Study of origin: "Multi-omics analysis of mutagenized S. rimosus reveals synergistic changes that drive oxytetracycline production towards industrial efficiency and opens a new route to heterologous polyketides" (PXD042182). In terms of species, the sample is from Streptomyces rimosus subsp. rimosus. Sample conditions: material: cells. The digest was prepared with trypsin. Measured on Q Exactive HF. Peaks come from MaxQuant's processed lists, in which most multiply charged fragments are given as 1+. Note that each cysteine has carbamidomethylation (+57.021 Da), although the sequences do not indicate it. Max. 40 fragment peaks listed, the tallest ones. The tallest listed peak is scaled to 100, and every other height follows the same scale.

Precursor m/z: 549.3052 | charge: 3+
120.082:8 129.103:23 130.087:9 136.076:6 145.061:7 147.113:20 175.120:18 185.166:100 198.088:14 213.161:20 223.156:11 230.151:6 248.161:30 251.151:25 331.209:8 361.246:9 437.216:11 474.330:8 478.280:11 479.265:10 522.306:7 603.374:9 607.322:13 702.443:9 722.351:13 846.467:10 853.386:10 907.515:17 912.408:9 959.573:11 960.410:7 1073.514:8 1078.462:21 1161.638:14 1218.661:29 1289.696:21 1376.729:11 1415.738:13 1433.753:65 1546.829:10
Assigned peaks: 147.113 is y1 +K, 248.161 is y2 +T, 361.246 is y3 +L, 474.330 is y4 +L, 603.374 is y5 +E, 702.443 is y6 +V, 959.573 is y8 +EK, 1161.638 is y10 +SD, 1218.661 is y11 +G, 1289.696 is y12 +A, 1376.729 is y13 +S, 1433.753 is y14 +G, 1546.829 is y15 +I, 213.161 is b2 +VI, 129.103 is y1-H2O, 130.087 is y1-NH3, 230.151 is y2-H2O, 1415.738 is y14-H2O, 185.166 is a2, 145.061 is internal GS
Leading candidate: VIGSAGSDEKVELLTK
How sure: 99%
Modifications: none
Chemical formula: C71H124N18O26
Calculated mass: 1644.8934 Da
Error: +0.2 ppm
Cleavages seen: 13 of 15
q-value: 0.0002
Protein: NADP-dependent oxidoreductase YfmJ (yfmJ3, A0ABY3Z913)
Position in protein: 178-193
Organism: Streptomyces rimosus
Residues the ladder does not order: S7-D8, E9-K10